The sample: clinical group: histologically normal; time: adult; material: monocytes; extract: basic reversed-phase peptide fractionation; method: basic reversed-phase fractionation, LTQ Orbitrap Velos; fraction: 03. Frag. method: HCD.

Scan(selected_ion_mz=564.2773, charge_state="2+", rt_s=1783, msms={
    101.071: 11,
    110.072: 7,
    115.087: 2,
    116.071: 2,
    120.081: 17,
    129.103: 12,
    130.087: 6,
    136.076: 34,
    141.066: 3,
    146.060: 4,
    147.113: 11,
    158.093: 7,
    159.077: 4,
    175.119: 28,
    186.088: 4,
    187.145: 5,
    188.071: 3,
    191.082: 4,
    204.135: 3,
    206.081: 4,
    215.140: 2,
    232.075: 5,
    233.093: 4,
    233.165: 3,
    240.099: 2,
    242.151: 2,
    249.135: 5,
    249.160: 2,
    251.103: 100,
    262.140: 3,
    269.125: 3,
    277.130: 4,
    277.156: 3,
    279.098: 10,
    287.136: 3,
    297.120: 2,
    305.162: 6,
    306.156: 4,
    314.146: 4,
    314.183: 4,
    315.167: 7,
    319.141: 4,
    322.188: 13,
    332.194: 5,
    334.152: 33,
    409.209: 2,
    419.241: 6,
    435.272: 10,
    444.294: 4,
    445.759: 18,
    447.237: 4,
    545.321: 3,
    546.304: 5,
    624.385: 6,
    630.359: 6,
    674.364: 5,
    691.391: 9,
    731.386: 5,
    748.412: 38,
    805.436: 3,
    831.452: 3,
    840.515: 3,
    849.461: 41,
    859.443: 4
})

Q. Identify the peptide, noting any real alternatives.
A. DYTGQQLFR
Match confidence: near certain, 99%
Next best: none close

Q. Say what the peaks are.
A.
175.119: y(1)
322.188: y(2)
435.272: y(3)
691.391: y(5)
748.412: y(6)
849.461: y(7)
279.098: b(2)
158.093: y(1)-NH3
305.162: y(2)-NH3
545.321: y(4)-H2O
546.304: y(4)-NH3
674.364: y(5)-NH3
731.386: y(6)-NH3
831.452: y(7)-H2O
251.103: a(2)
141.066: internal-TG-H2O
159.077: internal-TG
186.088: internal-GQ
242.151: internal-QL
269.125: internal-TGQ-H2O
287.136: internal-TGQ
314.146: internal-GQQ
101.071: imm Q
120.081: imm F
136.076: imm Y

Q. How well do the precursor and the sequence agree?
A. We calculate m/z 564.2776, so the error is -0.6 ppm.

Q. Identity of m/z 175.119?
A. The peak at m/z 175.119 is assigned to y(1), which represents the last residue (R), charge 1+.